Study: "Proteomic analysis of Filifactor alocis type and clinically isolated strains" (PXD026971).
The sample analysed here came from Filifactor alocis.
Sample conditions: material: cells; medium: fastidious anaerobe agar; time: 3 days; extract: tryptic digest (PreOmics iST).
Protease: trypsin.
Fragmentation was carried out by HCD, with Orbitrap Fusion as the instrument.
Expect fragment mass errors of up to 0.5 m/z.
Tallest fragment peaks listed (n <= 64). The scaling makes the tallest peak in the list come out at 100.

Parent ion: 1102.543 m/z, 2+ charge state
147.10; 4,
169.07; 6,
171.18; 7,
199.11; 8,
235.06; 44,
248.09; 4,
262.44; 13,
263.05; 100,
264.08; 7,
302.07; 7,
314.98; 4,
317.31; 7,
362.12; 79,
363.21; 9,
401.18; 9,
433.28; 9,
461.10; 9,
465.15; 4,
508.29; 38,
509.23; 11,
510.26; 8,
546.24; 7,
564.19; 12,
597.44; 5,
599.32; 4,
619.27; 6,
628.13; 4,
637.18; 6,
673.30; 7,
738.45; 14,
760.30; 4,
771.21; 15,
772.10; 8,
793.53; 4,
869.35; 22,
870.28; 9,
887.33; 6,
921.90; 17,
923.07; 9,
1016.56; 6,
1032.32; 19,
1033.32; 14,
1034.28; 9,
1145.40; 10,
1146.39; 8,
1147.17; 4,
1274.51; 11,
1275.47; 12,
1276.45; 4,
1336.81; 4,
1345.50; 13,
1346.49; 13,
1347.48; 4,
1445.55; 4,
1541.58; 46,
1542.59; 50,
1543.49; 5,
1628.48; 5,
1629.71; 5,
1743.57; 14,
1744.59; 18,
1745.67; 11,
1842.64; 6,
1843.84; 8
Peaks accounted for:
* 147.10 = y1+ +K
* 248.09 = y2+ +T
* 508.29 = y4+ +PY
* 637.18 = y5+ +E
* 738.45 = y6+ +T
* 869.35 = y7+ +M
* 1032.32 = y8+ +Y
* 1145.40 = y9+ +L
* 1274.51 = y10+ +E
* 1345.50 = y11+ +A
* 673.30 = y11++
* 1541.58 = y13+ +PV
* 771.21 = y13++
* 1743.57 = y15+ +DS
* 1842.64 = y16+ +V
* 921.90 = y16++
* 263.05 = b2+ +VY
* 362.12 = b3+ +V
* 461.10 = b4+ +V
* 760.30 = b7+ +DSP
* 619.27 = y5-H2O+
* 564.19 = y9-H2O++
* 235.06 = a2+
* 433.28 = a4+
* 363.21 = b3+ M+1
* 509.23 = y4+ M+1
* 870.28 = y7+ M+1
* 1033.32 = y8+ M+1
* 1146.39 = y9+ M+1
* 1346.49 = y11+ M+1
* 1542.59 = y13+ M+1
* 1744.59 = y15+ M+1
* 1843.84 = y16+ M+1
Call: VYVVDSPVAELYMTEPYTK (99%)
Mods: none; Chemical formula: C102H154N20O32S; Intensity explained: 76%; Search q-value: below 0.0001; Observed mass: 2203.071 Da; Order taken from the database: V1-Y2, D5-S6, P16-Y17